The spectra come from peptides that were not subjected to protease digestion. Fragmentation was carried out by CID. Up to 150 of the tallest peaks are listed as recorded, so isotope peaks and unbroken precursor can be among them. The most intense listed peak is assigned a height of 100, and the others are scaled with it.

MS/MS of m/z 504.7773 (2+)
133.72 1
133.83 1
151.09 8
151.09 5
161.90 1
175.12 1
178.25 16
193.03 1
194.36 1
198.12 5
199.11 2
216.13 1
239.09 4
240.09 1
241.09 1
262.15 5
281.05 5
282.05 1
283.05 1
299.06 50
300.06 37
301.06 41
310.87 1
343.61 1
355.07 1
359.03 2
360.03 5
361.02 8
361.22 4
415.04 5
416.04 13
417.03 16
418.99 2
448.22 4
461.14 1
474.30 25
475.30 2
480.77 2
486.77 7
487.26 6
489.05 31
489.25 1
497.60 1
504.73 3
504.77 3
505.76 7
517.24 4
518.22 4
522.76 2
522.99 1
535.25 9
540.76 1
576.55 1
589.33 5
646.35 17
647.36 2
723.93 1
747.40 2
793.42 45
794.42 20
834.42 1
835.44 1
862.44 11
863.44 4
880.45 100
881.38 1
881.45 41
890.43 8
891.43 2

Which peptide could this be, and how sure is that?
KSFGDLVSR
Estimated confidence: 0.99

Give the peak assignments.
y1 175.12
y2 262.15
y3 361.22
y4 474.30
y5 589.33
y6 646.35
y7 793.42
y8 880.45
b2 216.13
b5 535.25
b7 747.40
y8-H2O 862.44
b2-H2O 198.12
b2-NH3 199.11
b5-H2O 517.24
b5-NH3 518.22
y4 iso1 475.30
y6 iso1 647.36
y7 iso1 794.42
y8-H2O iso1 863.44
y8 iso1 881.45

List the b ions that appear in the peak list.
b2, b5 and b7.

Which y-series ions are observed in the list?
y1, y2, y3, y4, y5, y6, y7 and y8.

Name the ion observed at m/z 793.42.
m/z 793.42 is y7: the last 7 residues (FGDLVSR), charge 1+.